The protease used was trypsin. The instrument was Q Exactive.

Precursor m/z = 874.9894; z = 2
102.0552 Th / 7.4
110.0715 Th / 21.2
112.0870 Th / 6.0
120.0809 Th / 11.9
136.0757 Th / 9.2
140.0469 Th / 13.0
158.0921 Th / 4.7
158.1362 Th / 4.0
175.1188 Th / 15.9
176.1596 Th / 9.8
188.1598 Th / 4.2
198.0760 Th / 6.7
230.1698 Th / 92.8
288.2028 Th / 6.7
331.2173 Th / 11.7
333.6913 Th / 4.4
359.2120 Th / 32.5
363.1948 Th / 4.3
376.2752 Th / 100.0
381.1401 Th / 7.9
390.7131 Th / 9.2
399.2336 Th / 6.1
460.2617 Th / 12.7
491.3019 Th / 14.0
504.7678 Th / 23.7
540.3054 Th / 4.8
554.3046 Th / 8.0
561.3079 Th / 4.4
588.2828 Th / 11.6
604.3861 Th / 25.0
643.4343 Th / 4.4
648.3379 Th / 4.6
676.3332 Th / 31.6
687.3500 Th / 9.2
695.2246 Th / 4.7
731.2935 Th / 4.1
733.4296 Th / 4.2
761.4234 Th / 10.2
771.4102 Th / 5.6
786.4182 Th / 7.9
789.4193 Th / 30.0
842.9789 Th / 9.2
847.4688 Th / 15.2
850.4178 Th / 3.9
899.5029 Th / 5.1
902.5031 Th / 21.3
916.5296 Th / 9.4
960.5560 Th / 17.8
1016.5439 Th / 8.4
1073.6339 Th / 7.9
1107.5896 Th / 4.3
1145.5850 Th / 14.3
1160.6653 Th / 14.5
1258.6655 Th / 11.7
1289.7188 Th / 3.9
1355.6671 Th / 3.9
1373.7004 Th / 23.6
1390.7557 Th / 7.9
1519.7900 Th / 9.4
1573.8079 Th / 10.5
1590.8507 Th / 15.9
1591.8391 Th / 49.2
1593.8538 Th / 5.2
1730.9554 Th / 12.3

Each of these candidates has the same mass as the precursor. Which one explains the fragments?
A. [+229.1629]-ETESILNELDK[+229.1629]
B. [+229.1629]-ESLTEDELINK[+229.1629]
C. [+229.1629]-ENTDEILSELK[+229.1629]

Answer: A

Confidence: 99%
Marked peaks: 376.2752 is y1 | 230.1698 is whole tag | 359.2120 is b1 | 676.3332 is b4 | 789.4193 is b5 | 604.3861 is y3 | 1373.7004 is b10 | 902.5031 is b6 | 960.5560 is y6 | 847.4688 is y5 | 1160.6653 is y8 | 1145.5850 is b8 | 491.3019 is y2 | 460.2617 is b2 | 331.2173 is a1 | 1258.6655 is b9 | 761.4234 is a5 | 1016.5439 is b7 | 1073.6339 is y7 | 1390.7557 is y10 | 102.0552 is imm E | 771.4102 is b5-H2O | 648.3379 is a4 | 561.3079 is a3 | 733.4296 is y4 | 1289.7188 is y9